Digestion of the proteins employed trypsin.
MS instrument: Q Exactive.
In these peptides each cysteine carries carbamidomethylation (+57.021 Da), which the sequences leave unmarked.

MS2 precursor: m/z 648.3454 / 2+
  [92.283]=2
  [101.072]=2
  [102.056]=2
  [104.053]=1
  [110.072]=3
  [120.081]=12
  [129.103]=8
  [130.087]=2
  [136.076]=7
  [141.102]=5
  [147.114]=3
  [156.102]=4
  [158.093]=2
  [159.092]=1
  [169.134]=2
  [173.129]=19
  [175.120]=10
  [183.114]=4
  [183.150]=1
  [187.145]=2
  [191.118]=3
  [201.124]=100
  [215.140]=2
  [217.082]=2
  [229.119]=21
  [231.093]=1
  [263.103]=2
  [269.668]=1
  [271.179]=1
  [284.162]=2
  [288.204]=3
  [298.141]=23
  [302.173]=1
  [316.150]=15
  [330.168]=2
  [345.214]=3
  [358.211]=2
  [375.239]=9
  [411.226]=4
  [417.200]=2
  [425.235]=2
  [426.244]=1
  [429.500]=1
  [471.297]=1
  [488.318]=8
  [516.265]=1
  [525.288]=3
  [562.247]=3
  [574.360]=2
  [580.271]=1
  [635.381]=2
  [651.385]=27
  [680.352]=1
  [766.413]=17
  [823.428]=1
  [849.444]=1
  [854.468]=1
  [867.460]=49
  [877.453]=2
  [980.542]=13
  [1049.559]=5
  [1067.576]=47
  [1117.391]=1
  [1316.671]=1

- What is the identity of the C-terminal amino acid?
  R, arginine.

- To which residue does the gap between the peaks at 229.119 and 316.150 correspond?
  A residue mass of 87.032, that of serine (S), matches the observed gap of 87.031.

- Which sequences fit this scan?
  DISLTDYISLR
Conf.: 0.99

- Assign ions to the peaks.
  * 136.076 = immonium Y
* 158.093 = y1-NH3
* 175.120 = y1
* 187.145 = LT-CO internal
* 201.124 = a2
* 215.140 = LT internal
* 217.082 = TD internal
* 229.119 = b2
* 271.179 = y2-NH3
* 284.162 = SLT-H2O internal
* 288.204 = y2
* 298.141 = b3-H2O
* 302.173 = SLT internal
* 316.150 = b3
* 330.168 = LTD internal
* 358.211 = y3-NH3
* 375.239 = y3
* 411.226 = b4-H2O
* 417.200 = SLTD internal
* 471.297 = y4-NH3
* 488.318 = y4
* 525.288 = y9-H2O^2+
* 651.385 = y5
* 766.413 = y6
* 849.444 = y7-H2O
* 867.460 = y7
* 980.542 = y8
* 1049.559 = y9-H2O
* 1067.576 = y9

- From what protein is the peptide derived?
  Small ribosomal subunit protein uS7 domain-containing protein (FUG_LOCUS355981, A0A2H3FUX6, Gibberella zeae), residues 43 to 53.

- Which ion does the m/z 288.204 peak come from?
  m/z 288.204 represents y2, namely the last 2 residues (LR), charge 1+.

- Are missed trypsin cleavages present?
  Missed sites: 0.

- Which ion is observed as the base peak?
  The signal at m/z 201.124 is annotated a2: the first 2 residues (DI), charge 1+, minus CO.